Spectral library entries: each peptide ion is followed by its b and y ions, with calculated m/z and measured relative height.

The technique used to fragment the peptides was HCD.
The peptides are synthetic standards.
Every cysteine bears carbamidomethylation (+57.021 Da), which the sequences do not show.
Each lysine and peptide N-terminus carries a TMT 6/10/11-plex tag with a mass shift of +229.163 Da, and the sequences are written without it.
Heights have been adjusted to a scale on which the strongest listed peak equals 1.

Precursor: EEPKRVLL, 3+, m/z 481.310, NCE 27
- m/z=132.102 | int=0.070 | annotation=y1
- m/z=245.186 | int=0.100 | annotation=y2
- m/z=359.213 | int=0.080 | annotation=b1
- m/z=471.787 | int=0.100 | annotation=b4(2+)
- m/z=477.837 | int=1.000 | annotation=y6(2+)
- m/z=488.255 | int=0.520 | annotation=b2
- m/z=542.358 | int=0.160 | annotation=y7(2+)

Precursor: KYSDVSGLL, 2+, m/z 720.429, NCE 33
- m/z=132.102 | int=0.020 | annotation=y1
- m/z=245.186 | int=0.050 | annotation=y2
- m/z=476.779 | int=0.820 | annotation=b4(2+)
- m/z=526.313 | int=0.230 | annotation=b5(2+)
- m/z=569.829 | int=0.350 | annotation=b6(2+)
- m/z=587.428 | int=0.030 | annotation=b1
- m/z=598.340 | int=1.000 | annotation=b7(2+)
- m/z=654.882 | int=0.720 | annotation=b8(2+)
- m/z=952.550 | int=0.040 | annotation=b4
- m/z=1051.619 | int=0.030 | annotation=b5
- m/z=1138.651 | int=0.020 | annotation=b6
- m/z=1195.672 | int=0.030 | annotation=b7

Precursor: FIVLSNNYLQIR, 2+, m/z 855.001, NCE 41
- m/z=175.119 | int=0.500 | annotation=y1
- m/z=288.203 | int=0.080 | annotation=y2
- m/z=377.239 | int=1.000 | annotation=b1
- m/z=416.262 | int=0.080 | annotation=y3
- m/z=490.323 | int=0.750 | annotation=b2
- m/z=529.346 | int=0.070 | annotation=y4
- m/z=589.391 | int=0.600 | annotation=b3
- m/z=692.409 | int=0.050 | annotation=y5
- m/z=702.475 | int=0.310 | annotation=b4
- m/z=789.507 | int=0.070 | annotation=b5
- m/z=806.452 | int=0.090 | annotation=y6
- m/z=903.550 | int=0.150 | annotation=b6
- m/z=920.495 | int=0.060 | annotation=y7
- m/z=1007.527 | int=0.240 | annotation=y8
- m/z=1017.593 | int=0.280 | annotation=b7
- m/z=1120.611 | int=0.280 | annotation=y9
- m/z=1180.656 | int=0.080 | annotation=b8
- m/z=1219.679 | int=0.290 | annotation=y10
- m/z=1332.763 | int=0.270 | annotation=y11

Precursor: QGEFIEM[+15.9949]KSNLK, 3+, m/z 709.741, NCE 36
- m/z=120.081 | int=0.100 | annotation=F immonium
- m/z=358.229 | int=1.000 | annotation=b1
- m/z=376.276 | int=0.900 | annotation=y1
- m/z=415.250 | int=0.200 | annotation=b2
- m/z=489.360 | int=0.350 | annotation=y2
- m/z=524.350 | int=0.450 | annotation=y5(2+)
- m/z=544.293 | int=0.950 | annotation=b3
- m/z=597.868 | int=0.200 | annotation=y6(2+)
- m/z=603.403 | int=0.450 | annotation=y3
- m/z=662.389 | int=0.100 | annotation=y7(2+)
- m/z=690.435 | int=0.750 | annotation=y4
- m/z=691.361 | int=0.700 | annotation=b4
- m/z=718.931 | int=0.050 | annotation=y8(2+)
- m/z=719.394 | int=0.100 | annotation=b8(2+)
- m/z=792.465 | int=0.100 | annotation=y9(2+)
- m/z=804.445 | int=0.600 | annotation=b5
- m/z=819.932 | int=0.100 | annotation=b10(2+)
- m/z=876.474 | int=0.200 | annotation=b11(2+)
- m/z=885.497 | int=0.300 | annotation=y11(2+)
- m/z=933.488 | int=0.750 | annotation=b6
- m/z=1047.693 | int=0.100 | annotation=y5
- m/z=1751.940 | int=0.300 | annotation=b11

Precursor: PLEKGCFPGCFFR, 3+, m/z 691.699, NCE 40
- m/z=175.119 | int=1.000 | annotation=y1
- m/z=322.187 | int=0.110 | annotation=y2
- m/z=327.223 | int=0.060 | annotation=b1
- m/z=392.184 | int=0.060 | annotation=y6(2+)
- m/z=440.307 | int=0.240 | annotation=b2
- m/z=463.807 | int=0.150 | annotation=b4(2+)
- m/z=469.256 | int=0.110 | annotation=y3
- m/z=492.318 | int=0.160 | annotation=b5(2+)
- m/z=569.350 | int=0.380 | annotation=b3
- m/z=572.333 | int=0.680 | annotation=b6(2+)
- m/z=629.286 | int=0.080 | annotation=y4
- m/z=645.868 | int=0.690 | annotation=b7(2+)
- m/z=686.308 | int=0.130 | annotation=y5
- m/z=694.394 | int=0.150 | annotation=b8(2+)
- m/z=722.905 | int=0.360 | annotation=b9(2+)
- m/z=752.873 | int=0.290 | annotation=y10(2+)
- m/z=783.361 | int=0.830 | annotation=y6
- m/z=802.920 | int=0.280 | annotation=b10(2+)
- m/z=817.394 | int=0.170 | annotation=y11(2+)
- m/z=873.937 | int=0.110 | annotation=y12(2+)
- m/z=876.454 | int=0.060 | annotation=b11(2+)
- m/z=930.429 | int=0.250 | annotation=y7
- m/z=1090.460 | int=0.150 | annotation=y8
- m/z=1143.660 | int=0.070 | annotation=b6
- m/z=1147.481 | int=0.500 | annotation=y9
- m/z=1290.728 | int=0.040 | annotation=b7
- m/z=1504.739 | int=0.060 | annotation=y10